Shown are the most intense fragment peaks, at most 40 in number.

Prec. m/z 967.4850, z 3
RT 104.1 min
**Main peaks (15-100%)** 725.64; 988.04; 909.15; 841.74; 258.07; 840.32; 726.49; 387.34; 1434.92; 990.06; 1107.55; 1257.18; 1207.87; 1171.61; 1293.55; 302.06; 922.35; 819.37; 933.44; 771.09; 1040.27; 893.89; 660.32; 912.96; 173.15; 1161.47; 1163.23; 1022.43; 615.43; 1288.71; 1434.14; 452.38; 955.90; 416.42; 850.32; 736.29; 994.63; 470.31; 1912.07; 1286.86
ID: TVGMVAGDEESYEVFADLFDPVIKLR - 0.90
Mods: none
Elemental formula: C131H202N30O42S
Monoisotopic mass: 2899.4314 Da
Explained intensity: 28%
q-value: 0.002
Organism: Homo sapiens
Neutral mass: 2899.433 Da
Order not shown by the fragments: T1-G3, M4-A6, G7-E10, Y12-V14, A16-F19, P21-I23, K24-R26
Ion assignments:
a2	173.15
b3	258.07
y3	416.42
b5-H2O	470.31
y6	725.64
y7	840.32
y15^2+	912.96
y20^2+	1171.61
y11	1286.86
y12	1434.14
y16	1912.07

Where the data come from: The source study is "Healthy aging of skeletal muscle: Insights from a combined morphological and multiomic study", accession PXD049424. Sample: Homo sapiens. Cryosections lysed in SDS buffer with sonication, reduced (TCEP), alkylated (IAA), S-Trap trypsin digestion; nano-LC C18 120 min gradient, DIA acquisition on Orbitrap with iRT standards; MaxQuant library-based LFQ. The sample: material: skeletal muscle biopsy; clinical group: healthy (no neuromuscular disorder); extract: whole tissue protein lysate, tryptic digest. enzyme=trypsin. Recorded with HCD fragmentation (instrument: Orbitrap Fusion Lumos). MS2 resolution: low (0.5 m/z tolerance).